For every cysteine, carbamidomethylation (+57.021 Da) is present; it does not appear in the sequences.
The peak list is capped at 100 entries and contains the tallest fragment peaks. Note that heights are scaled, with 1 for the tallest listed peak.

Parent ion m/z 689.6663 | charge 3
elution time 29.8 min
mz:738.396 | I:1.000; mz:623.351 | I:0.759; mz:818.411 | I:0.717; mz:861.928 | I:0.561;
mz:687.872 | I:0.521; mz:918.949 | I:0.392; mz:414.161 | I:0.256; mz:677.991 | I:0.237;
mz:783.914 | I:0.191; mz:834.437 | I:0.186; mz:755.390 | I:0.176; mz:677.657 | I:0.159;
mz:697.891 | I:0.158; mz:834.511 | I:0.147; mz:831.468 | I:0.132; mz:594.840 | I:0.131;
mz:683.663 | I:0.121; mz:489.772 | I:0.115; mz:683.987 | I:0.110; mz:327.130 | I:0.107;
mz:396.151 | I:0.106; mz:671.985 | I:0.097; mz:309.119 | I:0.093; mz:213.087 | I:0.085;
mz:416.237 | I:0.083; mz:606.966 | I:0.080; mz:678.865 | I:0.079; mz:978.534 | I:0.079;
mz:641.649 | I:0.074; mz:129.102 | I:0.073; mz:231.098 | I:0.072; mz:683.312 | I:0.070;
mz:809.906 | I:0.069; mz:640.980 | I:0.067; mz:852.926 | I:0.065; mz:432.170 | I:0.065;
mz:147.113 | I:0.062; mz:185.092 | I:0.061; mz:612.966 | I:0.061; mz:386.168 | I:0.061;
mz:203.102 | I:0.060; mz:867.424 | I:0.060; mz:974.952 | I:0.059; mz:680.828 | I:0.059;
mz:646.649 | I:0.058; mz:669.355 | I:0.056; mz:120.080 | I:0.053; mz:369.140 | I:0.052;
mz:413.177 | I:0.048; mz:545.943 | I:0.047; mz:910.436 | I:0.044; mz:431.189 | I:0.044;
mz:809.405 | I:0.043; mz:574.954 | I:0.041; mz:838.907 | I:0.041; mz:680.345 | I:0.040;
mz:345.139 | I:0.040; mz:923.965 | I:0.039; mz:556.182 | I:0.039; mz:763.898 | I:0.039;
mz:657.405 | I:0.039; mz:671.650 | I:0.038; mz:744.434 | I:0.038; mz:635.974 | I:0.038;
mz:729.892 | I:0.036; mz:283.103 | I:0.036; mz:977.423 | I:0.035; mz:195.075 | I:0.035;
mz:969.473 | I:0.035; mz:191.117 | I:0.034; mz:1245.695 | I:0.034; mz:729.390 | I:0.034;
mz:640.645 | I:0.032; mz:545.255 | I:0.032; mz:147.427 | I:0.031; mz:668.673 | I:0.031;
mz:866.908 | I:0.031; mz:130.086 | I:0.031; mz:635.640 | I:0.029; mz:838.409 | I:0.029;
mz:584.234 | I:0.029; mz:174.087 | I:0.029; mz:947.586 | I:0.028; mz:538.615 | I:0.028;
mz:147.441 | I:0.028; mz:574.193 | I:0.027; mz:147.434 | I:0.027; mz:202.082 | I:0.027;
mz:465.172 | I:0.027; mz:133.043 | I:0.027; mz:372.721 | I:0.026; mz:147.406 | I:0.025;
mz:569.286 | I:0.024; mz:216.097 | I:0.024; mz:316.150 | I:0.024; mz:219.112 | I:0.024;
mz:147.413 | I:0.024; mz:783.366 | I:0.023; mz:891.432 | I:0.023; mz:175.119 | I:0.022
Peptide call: ETNSCTEGPLFSSPRSAVK (prob. 99%)
Chemical formula: C86H139N25O32S; Monoisotopic mass: 2065.9739 Da; Precursor mass error: +1.5 ppm; Intensity explained: 66%; Bond coverage: 13 of 18; Residues the ladder does not order: P9-L10, P14-V18
Annotated peaks: 738.396 y(14)++, 623.351 y(12)++, 818.411 y(15)++, 861.928 y(16)++, 687.872 y(13)++, 918.949 y(17)++, 414.161 b(4)-H2O+, 831.468 y(8)+, 594.840 y(11)++, 683.663 parent-H2O+++, 489.772 y(9)++, 683.987 parent-NH3+++, 327.130 b(3)-H2O+, 213.087 b(2)-H2O+, 416.237 y(8)++, 678.865 y(13)-H2O++, 978.534 y(9)+, 129.102 y(1)-H2O+, 231.098 b(2)+, 809.906 y(15)-NH3++, 852.926 y(16)-H2O++, 432.170 b(4)+, 147.113 y(1)+, 185.092 int SP, 612.966 y(17)+++, 203.102 a(2)+, 646.649 y(18)+++, 120.080 immonium F, 910.436 y(17)-NH3++, 809.405 y(15)-H2O++, 574.954 y(16)+++, 345.139 b(3)+, 657.405 y(6)+, 744.434 y(7)+, 729.892 y(14)-H2O++ iso1, 969.473 y(18)++, 1245.695 y(12)+, 729.390 y(14)-H2O++, 130.086 y(1)-NH3+, 174.087 int NS-CO, 574.193 b(5)-H2O+, 202.082 int NS, 133.043 immonium C(cam), 372.721 y(7)++, 216.097 int TN

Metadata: Experimental condition: run type: standard. Ion dissociation was performed by HCD. Source: synthetic peptides.